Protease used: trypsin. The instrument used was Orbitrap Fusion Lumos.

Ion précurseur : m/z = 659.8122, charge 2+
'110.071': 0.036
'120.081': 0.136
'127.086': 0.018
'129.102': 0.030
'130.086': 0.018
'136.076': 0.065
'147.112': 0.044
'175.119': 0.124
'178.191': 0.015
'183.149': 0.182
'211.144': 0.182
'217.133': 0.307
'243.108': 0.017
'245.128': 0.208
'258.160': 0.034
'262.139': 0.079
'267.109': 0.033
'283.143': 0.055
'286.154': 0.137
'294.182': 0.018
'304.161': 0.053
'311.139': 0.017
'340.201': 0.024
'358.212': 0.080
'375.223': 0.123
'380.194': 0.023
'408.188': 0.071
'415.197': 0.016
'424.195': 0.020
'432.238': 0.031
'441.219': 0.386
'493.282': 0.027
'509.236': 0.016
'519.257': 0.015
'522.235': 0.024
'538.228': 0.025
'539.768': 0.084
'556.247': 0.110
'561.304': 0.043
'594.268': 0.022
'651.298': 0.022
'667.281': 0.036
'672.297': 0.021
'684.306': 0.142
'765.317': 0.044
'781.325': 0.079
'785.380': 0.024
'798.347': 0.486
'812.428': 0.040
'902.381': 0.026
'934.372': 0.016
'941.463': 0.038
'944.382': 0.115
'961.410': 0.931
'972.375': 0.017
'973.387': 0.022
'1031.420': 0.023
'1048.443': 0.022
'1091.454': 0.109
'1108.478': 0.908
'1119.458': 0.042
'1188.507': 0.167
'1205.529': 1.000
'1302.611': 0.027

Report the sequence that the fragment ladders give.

With a charge of 2+, the precursor at m/z 659.8122 amounts to 1317.610 Da as a neutral molecule.

y-ion ladder, read starting at the C-terminus, from H2O plus a proton (19.018):
y1 175.119: +156.101 = R
y2 304.161: +129.042 = E
y3 441.219: +137.058 = H
y4 556.247: +115.028 = D
y5 684.306: +128.059 = Q
y6 798.347: +114.041 = N
y7 961.410: +163.063 = Y
y8 1108.478: +147.068 = F
y9 1205.529: +97.051 = P
What is left from the last y ion to MH+: 113.09 = L/I

b series, reading in from the N-terminus, initial value a proton (1.007):
b2 211.144: +210.137 = maybe L/I + P; order not shown
b3 358.212: +147.068 = F

Assigned peptide LPFYNQDHER, theoretical mass 1317.610 Da. Note that the steps do not separate L from I.

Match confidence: 0.99
Assigned peaks: 175.119 = y1+, 304.161 = y2+, 441.219 = y3+, 556.247 = y4+, 684.306 = y5+, 798.347 = y6+, 961.410 = y7+, 1108.478 = y8+, 1205.529 = y9+, 211.144 = b2+, 358.212 = b3+, 424.195 = y3-NH3+, 667.281 = y5-NH3+, 781.325 = y6-NH3+, 944.382 = y7-NH3+, 1091.454 = y8-NH3+, 1188.507 = y9-NH3+, 594.268 = y9-H2O++, 340.201 = b3-H2O+, 183.149 = a2+, 651.298 = precursor-NH3++, 217.133 = int(PF-CO), 243.108 = int(NQ), 245.128 = int(PF), 267.109 = int(HE), 283.143 = int(FY-CO), 311.139 = int(FY), 408.188 = int(PFY), 522.235 = int(PFYN), 765.317 = int(PFYNQD), 110.071 = Imm-H, 120.081 = Imm-F, 136.076 = Imm-Y